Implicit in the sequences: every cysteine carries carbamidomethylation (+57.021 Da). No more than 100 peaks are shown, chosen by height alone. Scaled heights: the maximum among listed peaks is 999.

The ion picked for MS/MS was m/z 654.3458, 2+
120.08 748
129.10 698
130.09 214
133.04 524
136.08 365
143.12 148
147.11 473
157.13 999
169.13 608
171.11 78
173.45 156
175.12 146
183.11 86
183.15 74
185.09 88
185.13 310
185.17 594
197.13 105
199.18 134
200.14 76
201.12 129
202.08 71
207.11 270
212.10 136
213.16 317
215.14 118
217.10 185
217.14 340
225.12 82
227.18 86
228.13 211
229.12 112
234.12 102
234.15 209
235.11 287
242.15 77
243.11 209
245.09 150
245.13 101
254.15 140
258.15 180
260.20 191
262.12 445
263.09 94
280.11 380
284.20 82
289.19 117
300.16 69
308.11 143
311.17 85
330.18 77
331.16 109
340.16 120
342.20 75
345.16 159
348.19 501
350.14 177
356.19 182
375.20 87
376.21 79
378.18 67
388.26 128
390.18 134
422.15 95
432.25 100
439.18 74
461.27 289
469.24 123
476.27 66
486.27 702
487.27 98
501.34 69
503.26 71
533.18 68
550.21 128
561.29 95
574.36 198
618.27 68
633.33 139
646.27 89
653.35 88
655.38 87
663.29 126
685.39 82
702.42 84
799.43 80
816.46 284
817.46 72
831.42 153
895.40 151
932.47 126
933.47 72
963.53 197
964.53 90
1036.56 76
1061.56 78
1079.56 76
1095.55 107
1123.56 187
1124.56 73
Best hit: AICFNQLINSK 99%
Molecular formula: C57H94N16O17S
Calculated monoisotopic mass: 1306.6704 Da
Explained intensity: 39%
Bond coverage: 9 of 10
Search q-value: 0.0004
Measured neutral mass: 1306.677 Da
Ions assigned:
| m/z | ion |
|---|---|
| 147.11 | y(1) |
| 234.15 | y(2) |
| 348.19 | y(3) |
| 461.27 | y(4) |
| 574.36 | y(5) |
| 702.42 | y(6) |
| 816.46 | y(7) |
| 963.53 | y(8) |
| 1123.56 | y(9) |
| 185.13 | b(2) |
| 345.16 | b(3) |
| 129.10 | y(1)-H2O |
| 130.09 | y(1)-NH3 |
| 330.18 | y(3)-H2O |
| 331.16 | y(3)-NH3 |
| 685.39 | y(6)-NH3 |
| 799.43 | y(7)-NH3 |
| 157.13 | a(2) |
| 356.19 | internal NQL |
| 390.18 | internal FNQ |
| 422.15 | internal CFN |
| 503.26 | internal FNQL |
| 550.21 | internal CFNQ |
| 120.08 | imm F |
| 133.04 | imm C(cam) |
| 817.46 | y(7) isotope |
| 964.53 | y(8) isotope |
| 1124.56 | y(9) isotope |
Further peaks fit a co-eluting peptide: VIAYDLFPNQK (2+), giving b(2) 213.16, b(3) 284.20, y(4) 486.27, y(5) 633.33, y(9) 1095.55

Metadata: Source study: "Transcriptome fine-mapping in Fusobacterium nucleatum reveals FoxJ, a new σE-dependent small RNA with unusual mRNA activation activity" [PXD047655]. The sample under study is from Fusobacterium nucleatum subsp. nucleatum ATCC 23726. Peptides were produced with trypsin as the protease. Fragmentation was carried out by HCD, with Orbitrap Fusion as the instrument.